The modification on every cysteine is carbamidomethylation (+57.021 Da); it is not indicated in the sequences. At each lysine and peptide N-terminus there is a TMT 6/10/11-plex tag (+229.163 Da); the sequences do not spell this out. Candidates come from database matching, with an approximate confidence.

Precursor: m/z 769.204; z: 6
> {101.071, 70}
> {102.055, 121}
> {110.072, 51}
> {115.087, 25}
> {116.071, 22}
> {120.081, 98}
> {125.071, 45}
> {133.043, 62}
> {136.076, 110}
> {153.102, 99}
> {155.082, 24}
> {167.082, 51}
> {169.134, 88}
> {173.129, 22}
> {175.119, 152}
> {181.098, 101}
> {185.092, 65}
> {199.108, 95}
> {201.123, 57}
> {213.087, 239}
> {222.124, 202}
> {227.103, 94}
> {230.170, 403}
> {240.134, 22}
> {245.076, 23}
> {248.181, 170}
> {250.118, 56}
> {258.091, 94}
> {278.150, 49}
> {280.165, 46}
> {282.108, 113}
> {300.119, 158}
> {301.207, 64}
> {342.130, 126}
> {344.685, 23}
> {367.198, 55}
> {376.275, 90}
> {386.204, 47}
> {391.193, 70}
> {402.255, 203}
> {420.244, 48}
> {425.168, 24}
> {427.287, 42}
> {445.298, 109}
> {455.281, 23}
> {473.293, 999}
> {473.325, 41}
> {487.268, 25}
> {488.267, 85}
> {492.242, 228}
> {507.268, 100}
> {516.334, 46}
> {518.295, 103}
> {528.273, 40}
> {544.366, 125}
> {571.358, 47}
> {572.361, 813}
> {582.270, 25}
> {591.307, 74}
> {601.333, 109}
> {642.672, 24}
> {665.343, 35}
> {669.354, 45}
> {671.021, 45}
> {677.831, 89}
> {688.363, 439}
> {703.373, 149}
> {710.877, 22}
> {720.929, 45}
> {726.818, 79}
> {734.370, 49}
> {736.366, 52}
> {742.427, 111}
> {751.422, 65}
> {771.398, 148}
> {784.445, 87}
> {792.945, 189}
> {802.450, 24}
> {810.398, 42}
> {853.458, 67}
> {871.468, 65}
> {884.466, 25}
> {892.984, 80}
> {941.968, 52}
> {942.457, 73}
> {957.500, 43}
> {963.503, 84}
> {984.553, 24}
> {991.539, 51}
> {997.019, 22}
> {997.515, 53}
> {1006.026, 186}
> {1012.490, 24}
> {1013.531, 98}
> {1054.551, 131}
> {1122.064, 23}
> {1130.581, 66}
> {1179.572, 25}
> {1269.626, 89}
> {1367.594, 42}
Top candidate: ATAVPDSLCKT[Phospho]PEDIST[Phospho]PPEGTKPCLQT[Phospho]PVTSER
ID confidence: 80%
Other possibilities: ATAVPDSLCKT[Phospho]PEDIS[Phospho]TPPEGTKPCLQT[Phospho]PVTSER, 15%
Protein: Ankyrin-2 (Ank2, Q8C8R3) | Organism: Mus musculus
Annotation (first sequence): 101.071 immonium Q, 102.055 immonium E, 133.043 immonium C(cam), 173.129 int. SL-CO, 175.119 y1, 185.092 int. PD-CO, 199.108 int. PE-CO, 201.123 int. SL, 213.087 int. PD, 227.103 int. PE, 230.170 tag ion, 245.076 int. ED, 258.091 int. PC, 282.108 int. PDS-H2O, 300.119 int. PDS, 301.207 b1, 342.130 int. PED, 344.685 y6++, 386.204 y7-H3PO4++, 391.193 y3, 402.255 b2, 445.298 a3, 455.281 b3-H2O, 473.293 b3, 492.242 y4, 516.334 int. GTK, 518.295 int. CK, 544.366 a4, 572.361 b4, 591.307 y5, 688.363 y6, 742.427 b10-H2O++, 751.422 b10++, 771.398 y7-H3PO4, 784.445 b6, 792.945 b11-H3PO4++, 853.458 b7-H2O, 871.468 b7, 892.984 y14-H3PO4++, 941.968 y14++, 957.500 y15-H3PO4++, 963.503 b14-H3PO4++, 984.553 b8, 1006.026 y16-H3PO4++, 1012.490 b14++, 1054.551 y17-H3PO4++, 1269.626 y11-H3PO4, 1367.594 y11

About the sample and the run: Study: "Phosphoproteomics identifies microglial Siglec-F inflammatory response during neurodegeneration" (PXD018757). organism=Mus musculus. The sample: method: TMT labelled, phosphopeptide enrichment, LC-MS/MS. The proteins were cleaved with trypsin. The fragments were produced by HCD.